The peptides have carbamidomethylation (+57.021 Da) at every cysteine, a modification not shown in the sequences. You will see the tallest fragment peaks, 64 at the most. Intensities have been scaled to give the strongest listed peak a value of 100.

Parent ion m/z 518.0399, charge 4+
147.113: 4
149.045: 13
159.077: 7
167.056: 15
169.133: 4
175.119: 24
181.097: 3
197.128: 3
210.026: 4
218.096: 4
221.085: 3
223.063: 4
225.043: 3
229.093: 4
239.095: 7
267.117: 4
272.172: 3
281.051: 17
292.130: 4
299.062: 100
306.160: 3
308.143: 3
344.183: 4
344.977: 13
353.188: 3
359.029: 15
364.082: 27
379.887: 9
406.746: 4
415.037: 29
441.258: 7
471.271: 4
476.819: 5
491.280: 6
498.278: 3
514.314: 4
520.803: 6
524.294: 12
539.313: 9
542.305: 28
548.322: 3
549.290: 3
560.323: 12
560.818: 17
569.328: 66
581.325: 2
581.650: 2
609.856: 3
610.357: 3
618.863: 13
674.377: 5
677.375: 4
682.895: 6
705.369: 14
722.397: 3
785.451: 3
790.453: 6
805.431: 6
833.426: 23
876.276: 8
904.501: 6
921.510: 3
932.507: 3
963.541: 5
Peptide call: RVGGATYQVPVEVRPERR (99%)
Modified residues: none; Molecular formula: C89H149N31O26; Monoisotopic mass: 2068.1290 Da; Error: +0.7 ppm; Intensity explained: 46%; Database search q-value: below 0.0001
Matched peaks: 569.328: y9++, 542.305: b6+, 175.119: y1+, 833.426: b8+, 560.818: y9-NH3++, 705.369: b7+, 618.863: y10++, 524.294: b6-H2O+, 560.323: y9-H2O++, 379.887: y9+++, 441.258: b5+, 904.501: a9+, 520.803: y8++, 682.895: y11++, 805.431: a8+, 674.377: y11-NH3++, 677.375: a7+, 406.746: y6++, 471.271: y7++, 292.130: YQ internal, 169.133: VP-CO internal, 344.183: b7-H2O++, 610.357: y10-NH3++, 353.188: b7++, 932.507: b9+, 197.128: VP internal, 609.856: y10-H2O++

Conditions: Protease for the digest: trypsin. Instrument: Q Exactive HF-X (fragmentation by HCD).